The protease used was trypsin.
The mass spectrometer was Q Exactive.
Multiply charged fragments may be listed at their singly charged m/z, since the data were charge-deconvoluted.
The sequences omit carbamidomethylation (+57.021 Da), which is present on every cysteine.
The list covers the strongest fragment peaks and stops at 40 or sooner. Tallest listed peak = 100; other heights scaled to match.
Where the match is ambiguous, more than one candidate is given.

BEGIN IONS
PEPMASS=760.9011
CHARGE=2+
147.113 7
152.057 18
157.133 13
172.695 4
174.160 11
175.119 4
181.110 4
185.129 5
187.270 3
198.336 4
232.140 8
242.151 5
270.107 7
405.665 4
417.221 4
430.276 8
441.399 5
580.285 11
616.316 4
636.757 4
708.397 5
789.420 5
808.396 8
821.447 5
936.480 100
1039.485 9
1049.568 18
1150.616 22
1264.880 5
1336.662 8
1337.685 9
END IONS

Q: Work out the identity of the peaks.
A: 175.119 -> y1 +R; 232.140 -> y2 +G; 430.276 -> y4 +VV; 821.447 -> y7 +EYV; 936.480 -> y8 +N[+0.9840]; 1049.568 -> y9 +L; 1150.616 -> y10 +T; 1336.662 -> y12 +GE; 185.129 -> b2 +AL; 242.151 -> b3 +G; 157.133 -> a2

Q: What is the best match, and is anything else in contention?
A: ALGETLN[+0.9840]EYVVVGR
Match probability: 98%

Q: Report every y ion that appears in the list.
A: y1, y2, y4, y7, y8, y9, y10 and y12.